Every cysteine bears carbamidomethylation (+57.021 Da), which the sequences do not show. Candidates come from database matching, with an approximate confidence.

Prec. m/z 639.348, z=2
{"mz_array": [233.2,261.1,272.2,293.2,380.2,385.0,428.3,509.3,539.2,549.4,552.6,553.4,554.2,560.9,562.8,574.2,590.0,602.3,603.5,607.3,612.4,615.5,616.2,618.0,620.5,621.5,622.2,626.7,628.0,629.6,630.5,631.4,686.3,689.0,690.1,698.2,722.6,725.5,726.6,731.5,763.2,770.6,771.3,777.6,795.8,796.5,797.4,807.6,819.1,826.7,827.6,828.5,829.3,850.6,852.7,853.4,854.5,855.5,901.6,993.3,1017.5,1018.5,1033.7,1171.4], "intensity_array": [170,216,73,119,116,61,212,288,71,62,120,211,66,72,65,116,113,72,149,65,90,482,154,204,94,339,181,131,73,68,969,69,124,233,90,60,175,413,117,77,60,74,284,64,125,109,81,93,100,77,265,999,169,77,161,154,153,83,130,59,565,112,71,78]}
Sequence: FIYESPLPVGR (strong)
Calculated mass: 1276.6816 Da
Share of listed intensity explained: 34%
Organism: Ceratopteris richardii
Neutral mass: 1276.681 Da
Residues the ladder does not order: F1-I2, S5-L7, P8-R11
Peak annotations: a2 233.2, b2 261.1, y4 428.3, y9^2 509.3, b4 553.4, b4 M+1 554.2, precursor-H2O^2 630.5, y7 725.5, y7 M+1 726.6, b7 850.6, y8 854.5, y8 M+1 855.5, y9 1017.5, y9 M+1 1018.5

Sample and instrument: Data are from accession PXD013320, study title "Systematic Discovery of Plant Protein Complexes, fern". Sample organism: Ceratopteris richardii. Sample conditions: run type: fraction series; material: frond extract; extract: native extract, size exclusion chromatography. Enzymatic digestion was performed using trypsin. Mass spectrometer: Orbitrap Fusion. The fragment scans are low resolution (about ±0.5 m/z).